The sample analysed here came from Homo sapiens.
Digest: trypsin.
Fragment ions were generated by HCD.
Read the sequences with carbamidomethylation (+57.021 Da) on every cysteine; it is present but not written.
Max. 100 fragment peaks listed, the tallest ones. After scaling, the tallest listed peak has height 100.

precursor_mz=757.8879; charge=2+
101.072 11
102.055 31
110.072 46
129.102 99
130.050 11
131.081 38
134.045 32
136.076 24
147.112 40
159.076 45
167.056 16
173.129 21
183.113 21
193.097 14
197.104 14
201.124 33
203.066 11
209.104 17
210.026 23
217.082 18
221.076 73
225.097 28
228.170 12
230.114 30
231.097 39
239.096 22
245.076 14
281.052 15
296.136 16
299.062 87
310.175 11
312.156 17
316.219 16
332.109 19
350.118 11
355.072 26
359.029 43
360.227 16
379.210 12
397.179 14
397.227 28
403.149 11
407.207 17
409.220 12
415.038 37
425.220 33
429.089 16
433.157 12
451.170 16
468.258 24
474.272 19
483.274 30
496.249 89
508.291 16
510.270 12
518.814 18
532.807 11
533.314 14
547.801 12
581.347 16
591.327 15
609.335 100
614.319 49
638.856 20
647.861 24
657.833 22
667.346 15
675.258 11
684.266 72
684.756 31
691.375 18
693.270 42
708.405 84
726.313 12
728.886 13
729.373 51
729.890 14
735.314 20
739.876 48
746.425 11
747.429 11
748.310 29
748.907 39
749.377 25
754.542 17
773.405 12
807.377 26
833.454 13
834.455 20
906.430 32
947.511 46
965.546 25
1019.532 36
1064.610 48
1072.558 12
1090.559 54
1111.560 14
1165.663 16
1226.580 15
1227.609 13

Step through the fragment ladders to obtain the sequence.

From precursor m/z 757.8879 and charge 2+, the neutral mass comes to 1513.761 Da.

y series (read from the C-terminus; start 19.018, water plus a proton):
y1 134.045: +115.027 = D
y2 221.076: +87.031 = S
y3 350.118: +129.042 = a mass that would fit E
y4 451.170: +101.052 = T
y ion 807.377: +356.207 = a gap that this step does not resolve
y ion 906.430: +99.053 = V
y ion 1019.532: +113.102 = L/I
y ion 1090.559: +71.027 = A
y ion 1227.609: +137.050 = H
Step from the final y ion to the whole peptide (MH+): 287.16 = possibly M + R (order not shown)

Start at 1.007 (a proton) and follow the b series from the N-terminus:
b2 201.124: +200.117 = possibly L/I + S, or T + V (order not shown)
b4 425.220: +224.096 = possibly H + S (order not shown)
b5 496.249: +71.029 = A
b6 609.335: +113.086 = L/I
b7 708.405: +99.070 = V
b9 965.546: +257.141 = possibly E + K, or R + T (order not shown)
b10 1064.610: +99.064 = V
b11 1165.663: +101.053 = T
MH+ less water exceeds the last b ion by 331.09, corresponding to a gap that this step does not resolve

Given the precursor mass, the b ion at 201.124 and the y ion at 1227.609 break bonds that are 87.04 apart: S

Reading, N- to C-terminus: (200.117 Da)SHALV(257.141 Da)VT(129.042 Da)SD (unresolved stretches are given as masses). Any L could be I.

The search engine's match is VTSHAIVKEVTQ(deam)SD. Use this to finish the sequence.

- VT: calculated 200.116, observed 200.117
- KE: calculated 257.138, observed 257.141
- Q(deam): calculated 129.043, observed 129.042
Total: 1513.762 Da calculated, 1513.761 Da from the precursor.

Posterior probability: 99%
Fragment assignments:
102.055  immonium E
110.072  immonium H
134.045  y1
173.129  a2
183.113  b2-H2O
197.104  SH-CO internal
201.124  b2
203.066  y2-H2O
209.104  HA internal
217.082  Q(deam)S internal
221.076  y2
225.097  SH internal
228.170  VK internal
231.097  TQ(deam) internal
296.136  SHA internal
332.109  y3-H2O
350.118  y3
407.207  b4-H2O
409.220  SHAI internal
425.220  b4
433.157  y4-H2O
451.170  y4
468.258  a5
474.272  b9-H2O(2+)
483.274  b9(2+)
496.249  b5
510.270  y9(2+)
532.807  b10(2+)
533.314  b10(2+) M+1
591.327  b6-H2O
609.335  b6
614.319  y11(2+)
638.856  b12-H2O(2+)
647.861  b12(2+)
657.833  y12(2+)
691.375  b13(2+)
708.405  b7
749.377  p-NH3(2+)
807.377  y7
906.430  y8
965.546  b9
1019.532  y9
1064.610  b10
1072.558  y10-H2O
1090.559  y10
1165.663  b11
1227.609  y11